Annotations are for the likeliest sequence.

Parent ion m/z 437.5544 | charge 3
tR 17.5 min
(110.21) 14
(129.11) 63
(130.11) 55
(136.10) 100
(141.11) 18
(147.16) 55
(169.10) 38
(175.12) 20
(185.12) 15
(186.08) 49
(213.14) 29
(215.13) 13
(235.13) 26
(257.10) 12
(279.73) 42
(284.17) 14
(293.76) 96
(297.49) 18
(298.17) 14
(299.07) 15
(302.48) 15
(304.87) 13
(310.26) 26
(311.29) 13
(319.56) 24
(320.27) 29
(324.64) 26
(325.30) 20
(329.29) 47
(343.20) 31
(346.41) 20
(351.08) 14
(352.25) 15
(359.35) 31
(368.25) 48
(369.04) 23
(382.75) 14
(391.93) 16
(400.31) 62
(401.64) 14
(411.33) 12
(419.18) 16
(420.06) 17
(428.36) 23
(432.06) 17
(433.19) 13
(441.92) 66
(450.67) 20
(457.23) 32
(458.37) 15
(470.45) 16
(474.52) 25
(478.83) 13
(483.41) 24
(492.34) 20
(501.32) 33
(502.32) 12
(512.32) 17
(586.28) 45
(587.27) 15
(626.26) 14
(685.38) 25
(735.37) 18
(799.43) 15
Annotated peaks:
y1: 147.16
y2: 310.26
y3: 411.33
y4: 512.32
y5: 626.26
b3: 457.23
b4: 586.28
b4++: 293.76
b5: 685.38
b5++: 343.20
b6: 799.43
b6++: 400.31
b7++: 450.67
b8++: 501.32
y1-H2O: 129.11
b7-H2O++: 441.92
imm Y: 136.10
ID: HRYEVNTTYK
Certainty: 0.99
Other possibilities: n/a
Mods: none | Chemical formula: C58H87N17O18 | Theoretical neutral mass: 1309.6415 Da | Precursor mass error: -0.1 ppm | Neutral mass: 1309.641 Da | Order taken from the database: H1-Y3

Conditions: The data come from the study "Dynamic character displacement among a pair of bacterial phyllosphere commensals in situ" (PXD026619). The study's record names Rhizobium sp. Leaf68 and Sphingomonas sp. Leaf257. Peptides were generated by digestion with trypsin. Peptides were fragmented with HCD and the spectra were recorded on Orbitrap Fusion. Expect fragment mass errors of up to 0.5 m/z.